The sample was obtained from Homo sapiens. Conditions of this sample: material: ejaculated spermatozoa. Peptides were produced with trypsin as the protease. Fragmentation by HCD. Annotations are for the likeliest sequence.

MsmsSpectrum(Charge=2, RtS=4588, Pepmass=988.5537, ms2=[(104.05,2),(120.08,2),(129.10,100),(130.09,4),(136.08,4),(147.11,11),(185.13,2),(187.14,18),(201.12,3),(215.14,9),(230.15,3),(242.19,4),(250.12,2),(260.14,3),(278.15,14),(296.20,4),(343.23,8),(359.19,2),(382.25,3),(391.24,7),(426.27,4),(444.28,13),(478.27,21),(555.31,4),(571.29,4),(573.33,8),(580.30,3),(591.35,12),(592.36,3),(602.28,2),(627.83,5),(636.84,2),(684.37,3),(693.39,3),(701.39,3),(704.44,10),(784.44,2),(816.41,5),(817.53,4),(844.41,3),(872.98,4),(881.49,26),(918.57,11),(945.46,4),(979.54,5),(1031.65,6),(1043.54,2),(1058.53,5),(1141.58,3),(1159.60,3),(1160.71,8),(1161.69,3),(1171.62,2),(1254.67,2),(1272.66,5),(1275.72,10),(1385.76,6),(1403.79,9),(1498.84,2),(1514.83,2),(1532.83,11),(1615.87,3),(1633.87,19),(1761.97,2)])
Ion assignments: imm(M) at 104.05, y1-18 at 129.10, y1-17 at 130.09, y1 at 147.11, a2 at 187.14, internal LS at 201.12, b2 at 215.14, internal KT at 230.15, internal LK at 242.19, y2-18 at 260.14, y2 at 278.15, b3 at 343.23, internal KTE at 359.19, y3 at 391.24, b4-18 at 426.27, b4 at 444.28, y4 at 478.27, b5-18 at 555.31, b10-18(2+) at 571.29, b5 at 573.33, b10(2+) at 580.30, y5 at 591.35, b11-18(2+) at 627.83, b11(2+) at 636.84, b12-18(2+) at 684.37, b12(2+) at 693.39, b6 at 701.39, y6 at 704.44, b14-18(2+) at 784.44, b7 at 816.41, y7 at 817.53, y15-17(2+) at 872.98, y15(2+) at 881.49, y8 at 918.57, b8 at 945.46, prec-18(2+) at 979.54, y9 at 1031.65, b9 at 1058.53, b10-18 at 1141.58, b10 at 1159.60, y10 at 1160.71, b11-18 at 1254.67, b11 at 1272.66, y11 at 1275.72, b12 at 1385.76, y12 at 1403.79, b13 at 1498.84, y13-18 at 1514.83, y13 at 1532.83, y14-18 at 1615.87, y14 at 1633.87, y15 at 1761.97
ID: TLKTEQDEITLLLSLMK
How sure: near certain, 99%
Also possible: nothing close
Mods: none
Molecular formula: C87H154N20O29S
Calculated mass: 1975.0911 Da
Explained intensity: 93%
Precursor neutral mass: 1975.093 Da
Residues the ladder does not order: T1-L2